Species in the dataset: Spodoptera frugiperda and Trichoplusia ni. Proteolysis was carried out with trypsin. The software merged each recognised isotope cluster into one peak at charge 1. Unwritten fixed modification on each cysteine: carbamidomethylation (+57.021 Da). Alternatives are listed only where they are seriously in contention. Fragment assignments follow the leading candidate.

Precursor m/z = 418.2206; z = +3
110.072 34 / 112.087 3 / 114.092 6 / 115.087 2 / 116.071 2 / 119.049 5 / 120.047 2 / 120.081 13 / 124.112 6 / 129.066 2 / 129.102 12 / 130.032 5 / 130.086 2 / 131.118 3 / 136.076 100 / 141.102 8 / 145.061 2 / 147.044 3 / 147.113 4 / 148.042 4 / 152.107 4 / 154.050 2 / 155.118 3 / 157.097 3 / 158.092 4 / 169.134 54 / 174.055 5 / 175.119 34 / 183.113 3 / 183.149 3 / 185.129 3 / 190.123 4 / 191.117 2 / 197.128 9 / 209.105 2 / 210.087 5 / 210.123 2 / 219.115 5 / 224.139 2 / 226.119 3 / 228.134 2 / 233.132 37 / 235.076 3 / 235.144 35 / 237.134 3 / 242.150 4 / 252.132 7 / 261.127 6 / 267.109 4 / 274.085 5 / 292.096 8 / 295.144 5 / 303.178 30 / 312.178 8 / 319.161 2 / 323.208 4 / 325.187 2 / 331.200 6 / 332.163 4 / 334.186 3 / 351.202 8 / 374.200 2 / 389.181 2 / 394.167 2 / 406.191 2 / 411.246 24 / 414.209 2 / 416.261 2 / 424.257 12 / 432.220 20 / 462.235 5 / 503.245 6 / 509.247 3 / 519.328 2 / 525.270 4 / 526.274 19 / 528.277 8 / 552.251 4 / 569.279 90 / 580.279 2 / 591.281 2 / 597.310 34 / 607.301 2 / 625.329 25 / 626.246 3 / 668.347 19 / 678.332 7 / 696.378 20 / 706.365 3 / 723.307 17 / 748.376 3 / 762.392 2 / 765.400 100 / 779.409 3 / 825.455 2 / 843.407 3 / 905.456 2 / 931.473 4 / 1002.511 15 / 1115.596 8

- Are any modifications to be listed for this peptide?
  Yes, specifically oxidation on M1.

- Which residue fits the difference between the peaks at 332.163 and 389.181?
  Peak-to-peak difference 57.018; matches glycine (G), residue mass 57.021.

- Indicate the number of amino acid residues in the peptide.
  The peptide is 11 residues long.

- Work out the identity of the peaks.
  imm. H (110.072); imm. R-NH3 (112.087); a1 (120.047); y1-NH3 (158.092); y1 (175.119); b2-CH4SO (197.128); internal AGV (228.134); a2 (233.132); internal IAG (242.150); b2 (261.127); y2 (303.178); b4-CH4SO (325.187); b3 (332.163); internal PVH (334.186); y6-H2O²⁺ (374.200); b4 (389.181); y3-H2O (414.209); b5-CH4SO (424.257); y3 (432.220); y4-NH3 (552.251); y4 (569.279); y5 (668.347); y6-NH3 (748.376); y6 (765.400)

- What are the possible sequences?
  1. M[+15.9949]IAGVPVHEQR (prob. 99%)

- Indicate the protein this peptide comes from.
  Glucosamine-6-phosphate isomerase (SFRICE_013513, A0A2H1VU62, Spodoptera frugiperda), residues 289 to 299; number of other genes with the same peptide: 1.

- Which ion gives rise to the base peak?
  Peak at m/z 765.400, assigned y6: the last 6 residues (PVHEQR), charge 1+.

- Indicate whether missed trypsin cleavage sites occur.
  No.